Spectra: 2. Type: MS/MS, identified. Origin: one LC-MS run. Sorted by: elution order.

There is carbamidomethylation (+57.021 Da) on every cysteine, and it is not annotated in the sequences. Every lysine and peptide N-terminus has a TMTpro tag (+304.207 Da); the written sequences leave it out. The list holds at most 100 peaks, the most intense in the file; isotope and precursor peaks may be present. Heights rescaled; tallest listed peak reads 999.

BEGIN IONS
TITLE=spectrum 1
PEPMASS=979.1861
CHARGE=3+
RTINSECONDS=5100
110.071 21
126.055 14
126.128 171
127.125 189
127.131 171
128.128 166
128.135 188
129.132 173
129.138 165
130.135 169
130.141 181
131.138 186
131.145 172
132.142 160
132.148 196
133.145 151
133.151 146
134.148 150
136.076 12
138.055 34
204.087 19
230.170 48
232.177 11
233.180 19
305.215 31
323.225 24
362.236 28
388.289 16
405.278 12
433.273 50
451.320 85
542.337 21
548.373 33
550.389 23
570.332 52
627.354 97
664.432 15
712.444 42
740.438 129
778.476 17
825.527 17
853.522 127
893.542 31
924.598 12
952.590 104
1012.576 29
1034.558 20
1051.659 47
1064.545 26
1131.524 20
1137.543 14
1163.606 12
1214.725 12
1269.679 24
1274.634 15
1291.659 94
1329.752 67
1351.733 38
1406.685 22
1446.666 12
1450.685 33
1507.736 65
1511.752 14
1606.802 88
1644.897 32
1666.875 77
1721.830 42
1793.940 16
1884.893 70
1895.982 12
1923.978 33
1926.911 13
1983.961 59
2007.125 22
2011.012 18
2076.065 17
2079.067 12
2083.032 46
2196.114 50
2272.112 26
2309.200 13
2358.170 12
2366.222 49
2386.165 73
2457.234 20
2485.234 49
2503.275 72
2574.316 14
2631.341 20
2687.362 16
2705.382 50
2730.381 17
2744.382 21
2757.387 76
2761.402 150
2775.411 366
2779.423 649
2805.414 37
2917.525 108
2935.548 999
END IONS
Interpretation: GAHGIIVVYDVTDQESFNNVK + a sodium ion in place of a proton (+21.982 Da) (site open)
Reliability: 90%
Identified fragments: 110.071: immonium H | 126.128: reporter ion | 127.125: reporter ion | 127.131: reporter ion | 128.128: reporter ion | 128.135: reporter ion | 129.132: reporter ion | 129.138: reporter ion | 130.135: reporter ion | 130.141: reporter ion | 131.138: reporter ion | 131.145: reporter ion | 132.142: reporter ion | 132.148: reporter ion | 133.145: reporter ion | 133.151: reporter ion | 134.148: reporter ion | 136.076: immonium Y | 305.215: tag ion | 362.236: b1 | 405.278: a2 | 433.273: b2 | 451.320: y1 | 542.337: a3 | 550.389: y2 | 570.332: b3 | 627.354: b4 | 664.432: y3 | 712.444: a5 | 740.438: b5 | 778.476: y4 | 825.527: a6 | 853.522: b6 | 924.598: a7 | 952.590: b7 | 1012.576: y6 | 1051.659: b8 | 1163.606: y7 | 1214.725: b9 | 1274.634: y8-NH3 | 1291.659: y8 | 1329.752: b10 | 1406.685: y9 | 1507.736: y10 | 1606.802: y11 | 1644.897: b13 | 1721.830: y12 | 1884.893: y13 | 1895.982: a15 | 1923.978: b15 | 1983.961: y14 | 2011.012: b16 | 2083.032: y15 | 2196.114: y16 | 2272.112: b18 | 2309.200: y17 | 2358.170: a19 | 2366.222: y18 | 2386.165: b19 | 2457.234: a20 | 2485.234: b20 | 2503.275: y19 | 2574.316: y20 | 2935.548: prec

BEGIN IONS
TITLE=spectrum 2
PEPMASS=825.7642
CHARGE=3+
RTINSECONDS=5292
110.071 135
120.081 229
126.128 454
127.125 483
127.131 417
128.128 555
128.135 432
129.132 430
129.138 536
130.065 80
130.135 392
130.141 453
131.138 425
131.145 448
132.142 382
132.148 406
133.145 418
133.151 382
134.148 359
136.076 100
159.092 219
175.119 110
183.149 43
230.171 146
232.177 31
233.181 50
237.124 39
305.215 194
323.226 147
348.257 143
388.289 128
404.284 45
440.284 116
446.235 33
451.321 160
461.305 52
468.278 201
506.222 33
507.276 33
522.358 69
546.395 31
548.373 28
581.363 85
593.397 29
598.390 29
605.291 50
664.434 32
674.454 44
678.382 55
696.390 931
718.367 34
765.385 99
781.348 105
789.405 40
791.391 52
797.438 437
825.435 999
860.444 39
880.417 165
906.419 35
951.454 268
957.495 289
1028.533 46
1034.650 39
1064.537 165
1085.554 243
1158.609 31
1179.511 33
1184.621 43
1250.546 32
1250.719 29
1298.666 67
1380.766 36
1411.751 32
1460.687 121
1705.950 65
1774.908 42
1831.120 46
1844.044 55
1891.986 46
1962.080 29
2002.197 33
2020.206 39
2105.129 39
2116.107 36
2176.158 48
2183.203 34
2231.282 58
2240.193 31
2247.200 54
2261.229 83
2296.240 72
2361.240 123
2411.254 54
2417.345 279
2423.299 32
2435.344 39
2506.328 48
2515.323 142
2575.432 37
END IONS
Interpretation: SN[Deamidated]CNVAIINVGAPAAGMNAAVR
Reliability: 85%
Alternatives: SNCN[Deamidated]VAIINVGAPAAGMNAAVR - 10%
PTMs: deamidation on N2
Elemental formula: C97[13C]7H176N30[15N]2O33S2
Intensity explained: 56%
Bond coverage: 14 of 21
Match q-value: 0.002
Species: Rattus norvegicus
Identified fragments under the best match: 126.128: reporter ion | 127.125: reporter ion | 127.131: reporter ion | 128.128: reporter ion | 128.135: reporter ion | 129.132: reporter ion | 129.138: reporter ion | 130.135: reporter ion | 130.141: reporter ion | 131.138: reporter ion | 131.145: reporter ion | 132.142: reporter ion | 132.148: reporter ion | 133.145: reporter ion | 133.151: reporter ion | 134.148: reporter ion | 175.119: y1 | 305.215: tag ion | 507.276: b2 | 718.367: y7 | 781.348: b4 | 789.405: y8 | 860.444: y9 | 880.417: b5 | 951.454: b6 | 957.495: y10 | 1028.533: y11 | 1064.537: b7 | 1085.554: y12 | 1184.621: y13 | 1298.666: y14 | 1411.751: y15

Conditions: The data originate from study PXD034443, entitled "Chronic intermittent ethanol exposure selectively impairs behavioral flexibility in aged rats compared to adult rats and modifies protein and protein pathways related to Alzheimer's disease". Sample organism: Rattus norvegicus. Sample conditions: material: hippocampus; time: young adult (8 weeks old at start); tmt mix: ethanol gavage and water gavage rats; fraction: 2. The proteins were cleaved with trypsin. Instrument for these spectra: Q Exactive HF.